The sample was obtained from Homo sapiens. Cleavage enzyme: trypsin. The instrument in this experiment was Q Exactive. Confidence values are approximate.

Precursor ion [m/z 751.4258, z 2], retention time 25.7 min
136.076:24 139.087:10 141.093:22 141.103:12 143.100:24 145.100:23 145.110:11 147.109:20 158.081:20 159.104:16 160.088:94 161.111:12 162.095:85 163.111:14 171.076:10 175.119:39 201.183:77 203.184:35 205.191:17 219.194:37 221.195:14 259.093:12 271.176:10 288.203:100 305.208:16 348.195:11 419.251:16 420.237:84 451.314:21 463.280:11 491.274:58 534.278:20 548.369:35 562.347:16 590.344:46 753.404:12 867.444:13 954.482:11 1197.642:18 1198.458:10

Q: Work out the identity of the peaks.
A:
451.314 → y1 +K[+304.2054]
548.369 → y2 +P
420.237 → b1 +[+304.2054]-D
491.274 → b2 +A
590.344 → b3 +V
753.404 → b4 +Y
867.444 → b5 +N
954.482 → b6 +S
463.280 → a2
562.347 → a3
136.076 → immonium Y

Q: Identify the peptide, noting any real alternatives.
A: [+304.2054]-DAVYNSPK[+304.2054] - 99%

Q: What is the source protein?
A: Olfactomedin-like protein 1 (OLFML1, Q6UWY5), residues 167 to 174.

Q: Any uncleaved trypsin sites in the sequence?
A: Zero.